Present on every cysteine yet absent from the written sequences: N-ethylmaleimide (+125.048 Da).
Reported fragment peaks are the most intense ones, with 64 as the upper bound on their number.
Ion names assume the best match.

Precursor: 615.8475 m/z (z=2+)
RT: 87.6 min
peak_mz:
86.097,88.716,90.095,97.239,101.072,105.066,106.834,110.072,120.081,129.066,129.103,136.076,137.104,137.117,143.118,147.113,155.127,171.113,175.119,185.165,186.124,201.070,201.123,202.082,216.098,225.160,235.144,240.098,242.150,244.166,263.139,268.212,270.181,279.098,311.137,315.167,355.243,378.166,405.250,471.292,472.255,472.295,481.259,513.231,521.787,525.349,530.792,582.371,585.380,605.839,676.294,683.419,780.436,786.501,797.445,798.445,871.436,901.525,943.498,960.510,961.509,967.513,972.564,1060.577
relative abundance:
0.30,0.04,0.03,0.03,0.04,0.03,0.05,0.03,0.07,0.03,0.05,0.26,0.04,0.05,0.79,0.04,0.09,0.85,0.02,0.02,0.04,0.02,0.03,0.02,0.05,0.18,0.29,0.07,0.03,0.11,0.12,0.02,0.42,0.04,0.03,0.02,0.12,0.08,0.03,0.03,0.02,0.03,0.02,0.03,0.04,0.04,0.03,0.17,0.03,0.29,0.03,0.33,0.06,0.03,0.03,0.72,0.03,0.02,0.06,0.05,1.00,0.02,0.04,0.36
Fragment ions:
  155.13 y1 +K(+8)
  268.21 y2 +I
  355.24 y3 +S
  525.35 y5 +GL
  582.37 y6 +G
  683.42 y7 +T
  798.45 y8 +D
  961.51 y9 +Y
  481.26 y9++
  1060.58 y10 +V
  530.79 y10++
  171.11 b2 +GI
  270.18 b3 +V
  137.12 y1-H2O
  780.44 y8-H2O
  943.50 y9-H2O
  472.26 y9-H2O++
  521.79 y10-H2O++
  143.12 a2
  201.12 internal LS
  216.10 internal TGG
  235.14 internal VY-CO
  263.14 internal VY
  279.10 internal YD
  315.17 internal GGLS
  378.17 internal VYD
  86.10 imm(L/I)
  136.08 imm(Y)
Leading candidate: GIVYDTGGLSIK(+8) 99%
Modified residues: a heavy SILAC label on K12 | Chemical formula: C49[13C]6H91N11[15N]2O18 | Monoisotopic mass: 1229.6747 Da | Matched intensity: 79% | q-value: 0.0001 | Organism: Drosophila melanogaster | Order not shown by the fragments: G1-I2, G8-L9

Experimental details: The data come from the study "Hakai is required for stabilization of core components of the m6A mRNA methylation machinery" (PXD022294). Origin (species): Drosophila melanogaster. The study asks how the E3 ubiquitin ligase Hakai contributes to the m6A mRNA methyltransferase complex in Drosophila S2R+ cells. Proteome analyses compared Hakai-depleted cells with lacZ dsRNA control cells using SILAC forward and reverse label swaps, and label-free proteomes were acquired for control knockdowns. The peptides result from digestion with trypsin. Recorded with HCD fragmentation (instrument: Q Exactive Plus).